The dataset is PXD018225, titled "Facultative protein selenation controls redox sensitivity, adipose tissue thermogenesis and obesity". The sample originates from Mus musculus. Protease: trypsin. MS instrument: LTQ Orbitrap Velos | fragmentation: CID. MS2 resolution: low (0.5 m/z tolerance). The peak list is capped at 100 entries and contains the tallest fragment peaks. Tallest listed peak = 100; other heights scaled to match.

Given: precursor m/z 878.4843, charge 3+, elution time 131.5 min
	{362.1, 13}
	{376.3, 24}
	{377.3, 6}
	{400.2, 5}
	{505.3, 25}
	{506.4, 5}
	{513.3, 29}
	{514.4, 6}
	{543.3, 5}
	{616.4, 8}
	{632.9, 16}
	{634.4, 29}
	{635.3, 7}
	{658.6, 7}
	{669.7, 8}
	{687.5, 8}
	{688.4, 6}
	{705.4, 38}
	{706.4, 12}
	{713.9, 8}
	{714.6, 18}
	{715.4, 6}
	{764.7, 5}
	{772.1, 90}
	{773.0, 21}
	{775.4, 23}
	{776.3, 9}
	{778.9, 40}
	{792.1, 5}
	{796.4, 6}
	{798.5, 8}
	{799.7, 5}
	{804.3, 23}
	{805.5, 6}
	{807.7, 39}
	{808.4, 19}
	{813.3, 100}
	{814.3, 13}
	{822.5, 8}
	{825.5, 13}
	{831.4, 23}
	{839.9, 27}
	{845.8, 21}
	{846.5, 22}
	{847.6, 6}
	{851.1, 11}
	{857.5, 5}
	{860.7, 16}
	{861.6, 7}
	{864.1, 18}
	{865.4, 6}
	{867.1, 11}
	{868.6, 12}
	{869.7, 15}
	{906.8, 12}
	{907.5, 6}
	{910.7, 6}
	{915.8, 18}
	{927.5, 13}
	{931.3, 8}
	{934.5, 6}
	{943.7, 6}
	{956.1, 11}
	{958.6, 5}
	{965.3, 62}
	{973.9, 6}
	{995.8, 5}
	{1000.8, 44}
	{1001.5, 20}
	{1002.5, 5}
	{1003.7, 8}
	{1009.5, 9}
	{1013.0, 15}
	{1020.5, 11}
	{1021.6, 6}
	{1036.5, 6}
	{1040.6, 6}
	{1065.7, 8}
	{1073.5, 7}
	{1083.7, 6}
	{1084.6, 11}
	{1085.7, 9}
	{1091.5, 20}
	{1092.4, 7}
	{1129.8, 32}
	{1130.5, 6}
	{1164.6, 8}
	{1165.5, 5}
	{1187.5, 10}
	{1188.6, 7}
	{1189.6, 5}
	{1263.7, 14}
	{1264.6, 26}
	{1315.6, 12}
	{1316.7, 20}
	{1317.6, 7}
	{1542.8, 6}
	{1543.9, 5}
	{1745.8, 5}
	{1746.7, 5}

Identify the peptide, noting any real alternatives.
(+229.16)-LGIPMSVLM(+15.99)GANIASEVAEEK(+229.16)
Conf.: 0.85
Competing matches: (+229.16)-LGIPM(+15.99)SVLMGANIASEVAEEK(+229.16) 0.10

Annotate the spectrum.
376.3: y1, 377.3: y1 iso1, 400.2: b2, 505.3: y2, 506.4: y2 iso1, 513.3: b3, 514.4: b3 iso1, 616.4: y3-H2O, 634.4: y3, 635.3: y3 iso1, 658.6: b11++, 705.4: y4, 706.4: y4 iso1, 772.1: b13++, 798.5: b14-H2O++, 807.7: b14++, 851.1: b15++, 915.8: b16++, 927.5: b7, 956.1: b17-H2O++, 965.3: b17++, 1000.8: b18++, 1003.7: y17-H2O++, 1013.0: y17++, 1020.5: y7, 1021.6: y7 iso1, 1040.6: b8, 1073.5: y8-H2O, 1091.5: y8, 1092.4: y8 iso1, 1129.8: b20++, 1315.6: b11, 1542.8: b13, 1543.9: b13 iso1

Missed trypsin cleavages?
Missed sites: 0.